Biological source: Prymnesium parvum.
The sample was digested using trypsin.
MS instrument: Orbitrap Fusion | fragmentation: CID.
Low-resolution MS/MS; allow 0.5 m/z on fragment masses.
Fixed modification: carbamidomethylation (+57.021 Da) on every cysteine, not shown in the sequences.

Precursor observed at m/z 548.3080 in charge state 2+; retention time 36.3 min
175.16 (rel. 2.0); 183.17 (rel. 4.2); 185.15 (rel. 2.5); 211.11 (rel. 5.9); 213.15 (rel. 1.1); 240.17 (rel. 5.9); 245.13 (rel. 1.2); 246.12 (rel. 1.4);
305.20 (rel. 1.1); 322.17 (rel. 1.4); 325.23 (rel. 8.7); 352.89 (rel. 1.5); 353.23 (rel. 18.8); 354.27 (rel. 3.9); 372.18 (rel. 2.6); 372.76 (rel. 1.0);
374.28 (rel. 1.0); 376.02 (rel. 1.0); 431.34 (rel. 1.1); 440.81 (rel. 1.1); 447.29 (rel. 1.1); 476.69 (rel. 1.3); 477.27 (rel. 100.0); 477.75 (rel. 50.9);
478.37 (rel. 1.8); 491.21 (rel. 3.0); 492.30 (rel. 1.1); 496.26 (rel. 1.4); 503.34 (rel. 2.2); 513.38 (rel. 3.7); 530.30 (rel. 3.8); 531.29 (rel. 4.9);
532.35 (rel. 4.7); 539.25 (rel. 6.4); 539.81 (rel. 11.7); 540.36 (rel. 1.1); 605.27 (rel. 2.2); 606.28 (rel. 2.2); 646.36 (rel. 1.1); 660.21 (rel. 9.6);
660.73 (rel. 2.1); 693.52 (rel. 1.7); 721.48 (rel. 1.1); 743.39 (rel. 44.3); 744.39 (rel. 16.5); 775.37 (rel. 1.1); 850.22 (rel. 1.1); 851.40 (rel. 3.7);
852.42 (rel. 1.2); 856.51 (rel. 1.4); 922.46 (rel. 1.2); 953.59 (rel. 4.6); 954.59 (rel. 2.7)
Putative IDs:
1) AAPLPGAAAAASK, firm
Error: -6.3 ppm
Matched intensity: 59%
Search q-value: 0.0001
Source protein: RanBP2-type domain-containing protein (AB1Y20_002704, A0AB34JA39)
Protein positions: 411-423
Organism: Prymnesium parvum
Stretches of unproven order: P5-K13
Fragment ions: 743.39 y9, 372.18 y9++, 953.59 y11, 477.27 y11++, 240.17 b3, 353.23 b4, 325.23 a4, 539.25 p-H2O++, 354.27 b4 M+1, 744.39 y9 M+1, 954.59 y11 M+1